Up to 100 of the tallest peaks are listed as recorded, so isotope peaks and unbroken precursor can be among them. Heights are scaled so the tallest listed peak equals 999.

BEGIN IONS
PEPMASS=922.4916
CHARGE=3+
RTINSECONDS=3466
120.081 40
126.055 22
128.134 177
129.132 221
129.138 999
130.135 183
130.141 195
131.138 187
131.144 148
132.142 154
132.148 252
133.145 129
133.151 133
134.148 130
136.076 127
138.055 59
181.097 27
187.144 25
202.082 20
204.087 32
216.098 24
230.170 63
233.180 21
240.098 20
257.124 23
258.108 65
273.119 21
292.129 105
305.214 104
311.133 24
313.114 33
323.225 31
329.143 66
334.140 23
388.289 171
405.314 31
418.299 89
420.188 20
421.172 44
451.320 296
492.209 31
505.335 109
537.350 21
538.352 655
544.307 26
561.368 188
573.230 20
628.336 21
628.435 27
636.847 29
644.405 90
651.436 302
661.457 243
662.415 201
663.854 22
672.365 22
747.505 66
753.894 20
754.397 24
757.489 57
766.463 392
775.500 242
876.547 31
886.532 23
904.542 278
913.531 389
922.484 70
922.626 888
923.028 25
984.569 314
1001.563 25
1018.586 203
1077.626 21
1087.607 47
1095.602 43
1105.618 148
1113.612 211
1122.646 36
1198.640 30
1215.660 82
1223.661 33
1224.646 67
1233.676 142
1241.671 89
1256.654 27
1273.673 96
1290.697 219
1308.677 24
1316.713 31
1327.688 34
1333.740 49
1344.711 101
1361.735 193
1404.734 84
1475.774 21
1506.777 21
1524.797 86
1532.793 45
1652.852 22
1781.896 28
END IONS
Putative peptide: K[TMTpro]QTIENSQGAYQEAFDISK[TMTpro], almost certain
Formula: C109[13C]14H195N27[15N]4O40
Calculated mass: 2764.4529 Da
Intensity explained: 81%
Residues the ladder does not order: K1-Q2
Assigned peaks:
imm. F: 120.081
tag reporter: 128.134
tag reporter: 129.132
tag reporter: 129.138
tag reporter: 130.135
tag reporter: 130.141
tag reporter: 131.138
tag reporter: 131.144
tag reporter: 132.142
tag reporter: 132.148
tag reporter: 133.145
tag reporter: 133.151
tag reporter: 134.148
imm. Y: 136.076
internal NS: 202.082
internal SQ: 216.098
internal QE-18: 240.098
internal QGA: 257.124
internal QE: 258.108
internal SQG: 273.119
internal YQ: 292.129
whole tag: 305.214
internal QEA-18: 311.133
internal QEA: 329.143
internal AFD: 334.140
a1: 405.314
internal QGAY: 420.188
internal YQE: 421.172
y1: 451.320
internal AYQE: 492.209
y2: 538.352
b7-18^2: 544.307
b2: 561.368
b9-18^2: 636.847
b3-18: 644.405
y3: 651.436
b3: 662.415
b10-18^2: 672.365
a4: 747.505
b11-18^2: 753.894
b11-17^2: 754.397
b4-18: 757.489
y4: 766.463
b4: 775.500
a5: 876.547
b5-18: 886.532
b5: 904.542
y5: 913.531
y6: 984.569
b6-17: 1001.563
b6: 1018.586
a7: 1077.626
b7-18: 1087.607
y7-18: 1095.602
b7: 1105.618
y7: 1113.612
b8-18: 1215.660
y8-18: 1223.661
y8-17: 1224.646
b8: 1233.676
y8: 1241.671
b9-17: 1273.673
b9: 1290.697
a10: 1333.740
b10-17: 1344.711
b10: 1361.735
y9: 1404.734
y10: 1475.774
b11-18: 1506.777
b11: 1524.797
y11: 1532.793
b12: 1652.852
b13: 1781.896

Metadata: Biological source: Rattus norvegicus. Proteolysis was carried out with trypsin. Instrument = Q Exactive HF.